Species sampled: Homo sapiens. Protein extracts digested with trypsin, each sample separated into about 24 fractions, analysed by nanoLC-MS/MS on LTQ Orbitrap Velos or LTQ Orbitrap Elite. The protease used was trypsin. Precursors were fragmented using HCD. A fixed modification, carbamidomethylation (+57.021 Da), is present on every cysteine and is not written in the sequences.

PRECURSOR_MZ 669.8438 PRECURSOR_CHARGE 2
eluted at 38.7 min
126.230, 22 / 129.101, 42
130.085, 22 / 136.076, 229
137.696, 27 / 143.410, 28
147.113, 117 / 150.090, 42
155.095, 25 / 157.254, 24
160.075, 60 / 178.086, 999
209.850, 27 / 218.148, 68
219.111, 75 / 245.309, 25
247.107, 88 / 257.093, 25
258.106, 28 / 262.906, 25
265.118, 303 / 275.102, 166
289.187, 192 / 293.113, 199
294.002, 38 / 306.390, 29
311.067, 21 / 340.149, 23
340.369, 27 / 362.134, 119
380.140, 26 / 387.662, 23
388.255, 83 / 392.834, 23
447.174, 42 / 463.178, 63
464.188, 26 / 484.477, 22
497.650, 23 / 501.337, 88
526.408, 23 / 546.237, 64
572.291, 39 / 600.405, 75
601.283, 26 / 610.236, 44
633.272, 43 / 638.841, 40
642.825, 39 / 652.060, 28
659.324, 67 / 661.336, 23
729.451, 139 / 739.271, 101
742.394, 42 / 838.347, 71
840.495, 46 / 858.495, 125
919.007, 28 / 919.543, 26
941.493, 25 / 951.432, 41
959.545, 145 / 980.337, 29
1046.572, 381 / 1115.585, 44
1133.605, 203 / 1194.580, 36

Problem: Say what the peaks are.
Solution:
  129.101 y1-H2O
  130.085 y1-NH3
  136.076 Y immonium
  147.113 y1
  178.086 a1
  218.148 y2
  265.118 a2
  275.102 b2-H2O
  289.187 y3
  293.113 b2
  362.134 b3-H2O
  380.140 b3
  388.255 y4
  447.174 internal STEE
  463.178 b4-H2O
  501.337 y5
  600.405 y6
  610.236 b5
  661.336 precursor-NH3(2+)
  729.451 y7
  739.271 b6
  838.347 b7
  858.495 y8
  951.432 b8
  959.545 y9
  1046.572 y10
  1115.585 y11-H2O
  1133.605 y11

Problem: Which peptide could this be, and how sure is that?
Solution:
#1 [Acetyl]-YSSTEEVLVAAK [99%]

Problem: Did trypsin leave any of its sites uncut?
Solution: Zero missed sites.

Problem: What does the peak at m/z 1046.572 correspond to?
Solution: The peak at m/z 1046.572 belongs to y10, i.e. the last 10 residues (STEEVLVAAK), charge 1+.